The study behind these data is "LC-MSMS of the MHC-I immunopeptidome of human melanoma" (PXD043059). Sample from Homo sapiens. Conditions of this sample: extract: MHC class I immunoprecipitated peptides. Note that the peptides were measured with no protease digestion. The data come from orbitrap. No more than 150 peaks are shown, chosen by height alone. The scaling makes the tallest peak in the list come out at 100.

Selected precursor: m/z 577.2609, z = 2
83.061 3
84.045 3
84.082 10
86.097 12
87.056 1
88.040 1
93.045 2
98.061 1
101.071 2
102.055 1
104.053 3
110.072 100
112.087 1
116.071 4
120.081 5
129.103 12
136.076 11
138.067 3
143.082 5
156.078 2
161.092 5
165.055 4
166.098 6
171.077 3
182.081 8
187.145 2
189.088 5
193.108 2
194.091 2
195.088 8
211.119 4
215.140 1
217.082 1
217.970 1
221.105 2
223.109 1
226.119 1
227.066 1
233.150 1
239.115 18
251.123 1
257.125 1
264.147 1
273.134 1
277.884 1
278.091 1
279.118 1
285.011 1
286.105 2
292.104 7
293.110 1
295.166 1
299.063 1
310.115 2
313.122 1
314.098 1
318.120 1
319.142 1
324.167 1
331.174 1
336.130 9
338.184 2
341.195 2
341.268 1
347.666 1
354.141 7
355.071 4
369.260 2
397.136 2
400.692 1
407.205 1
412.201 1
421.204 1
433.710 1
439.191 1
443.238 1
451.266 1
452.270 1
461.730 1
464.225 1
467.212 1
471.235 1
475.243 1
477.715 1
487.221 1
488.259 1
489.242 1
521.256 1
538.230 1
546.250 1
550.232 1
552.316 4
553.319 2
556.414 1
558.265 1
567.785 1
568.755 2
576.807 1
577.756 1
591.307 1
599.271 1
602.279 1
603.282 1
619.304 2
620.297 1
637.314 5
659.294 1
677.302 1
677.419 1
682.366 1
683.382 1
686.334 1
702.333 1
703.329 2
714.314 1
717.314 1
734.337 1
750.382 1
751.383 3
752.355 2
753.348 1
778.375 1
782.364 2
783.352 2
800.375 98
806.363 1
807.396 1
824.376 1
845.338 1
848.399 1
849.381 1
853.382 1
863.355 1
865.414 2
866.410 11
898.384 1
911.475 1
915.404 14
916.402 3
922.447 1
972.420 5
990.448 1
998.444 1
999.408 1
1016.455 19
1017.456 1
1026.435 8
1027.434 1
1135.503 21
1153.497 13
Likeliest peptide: HTDPSRFMY (confident)
Modified residues: none | Formula: C51H72N14O15S | Mass error: +4.3 ppm | Share of listed intensity explained: 60% | Backbone bonds with an ion: 8 of 8 | Protein: Neuron navigator 3 (NAV3, Q8IVL0)
Assigned peaks: 182.081 (y1+), 313.122 (y2+), 703.329 (y5+), 800.375 (y6+), 400.692 (y6++), 915.404 (y7+), 1016.455 (y8+), 239.115 (b2+), 354.141 (b3+), 538.230 (b5+), 347.666 (b6++), 421.204 (b7++), 972.420 (b8+), 599.271 (y4-NH3+), 782.364 (y6-H2O+), 783.352 (y6-NH3+), 898.384 (y7-NH3+), 998.444 (y8-H2O+), 221.105 (b2-H2O+), 336.130 (b3-H2O+), 677.302 (b6-NH3+), 824.376 (b7-NH3+), 412.201 (b7-H2O++), 477.715 (b8-H2O++), 211.119 (a2+), 568.755 (precursor-NH3++), 189.088 (internal TD-CO), 217.082 (internal TD), 251.123 (internal FM-CO), 279.118 (internal FM), 341.195 (internal PSR), 488.259 (internal PSRF), 619.304 (internal PSRFM), 88.040 (immonium D), 104.053 (immonium M), 110.072 (immonium H), 112.087 (immonium R-NH3), 120.081 (immonium F), 136.076 (immonium Y), 916.402 (y7+ 13C), 1017.456 (y8+ 13C)